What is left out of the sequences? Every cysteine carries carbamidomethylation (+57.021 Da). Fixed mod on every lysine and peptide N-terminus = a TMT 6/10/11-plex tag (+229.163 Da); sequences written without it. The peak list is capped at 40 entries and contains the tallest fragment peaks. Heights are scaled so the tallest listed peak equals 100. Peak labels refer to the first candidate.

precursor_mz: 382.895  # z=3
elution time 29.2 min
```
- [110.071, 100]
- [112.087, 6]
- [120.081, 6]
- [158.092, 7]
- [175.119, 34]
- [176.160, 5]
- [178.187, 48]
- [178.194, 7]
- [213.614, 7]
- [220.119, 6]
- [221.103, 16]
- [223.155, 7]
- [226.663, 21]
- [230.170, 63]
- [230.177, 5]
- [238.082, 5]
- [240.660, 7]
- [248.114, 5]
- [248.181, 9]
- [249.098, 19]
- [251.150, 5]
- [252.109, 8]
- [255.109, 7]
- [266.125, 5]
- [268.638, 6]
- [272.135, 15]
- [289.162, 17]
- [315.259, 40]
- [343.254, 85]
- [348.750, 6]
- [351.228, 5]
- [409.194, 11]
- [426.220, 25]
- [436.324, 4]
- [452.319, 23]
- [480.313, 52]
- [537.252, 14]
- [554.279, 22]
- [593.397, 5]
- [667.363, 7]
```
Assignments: 175.119 (y(1)), 289.162 (y(2)), 426.220 (y(3)), 213.614 (y(3)++), 554.279 (y(4)), 667.363 (y(5)), 343.254 (b(1)), 480.313 (b(2)), 240.660 (b(2)++), 593.397 (b(3)), 158.092 (y(1)-NH3), 272.135 (y(2)-NH3), 409.194 (y(3)-NH3), 537.252 (y(4)-NH3), 315.259 (a(1)), 452.319 (a(2)), 223.155 (int HL-CO), 251.150 (int HL), 252.109 (int HN), 266.125 (int QH), 110.071 (imm(H)), 112.087 (imm(R-NH3)), 230.170 (cleaved tag)
Peptide: IHLQHNR
Probability correct: 0.99
Could also be: n/a
Modifications: only the fixed ones
Molecular formula: C47[13C]4H84N17[15N]O12
Monoisotopic mass: 1145.6621 Da
Bonds covered: 6 of 6
From protein: Lumican (LUM, P51884)
Protein positions: 164-170
Protein's organism: Homo sapiens
Precursor neutral mass: 1145.663 Da
Order taken from the database: none

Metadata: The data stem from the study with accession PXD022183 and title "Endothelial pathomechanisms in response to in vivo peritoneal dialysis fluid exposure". The sample is from Homo sapiens. Micro-dissected arteriolar rings lysed in urea/thiourea/CHAPS buffer, FASP tryptic digestion, TMT 10-plex labelling, pooled, high-pH reverse-phase offline fractionation, low-pH nano-LC-MS/MS with data-dependent top-15 HCD on Orbitrap. Protease for the digest: trypsin. Acquired on Q Exactive with HCD.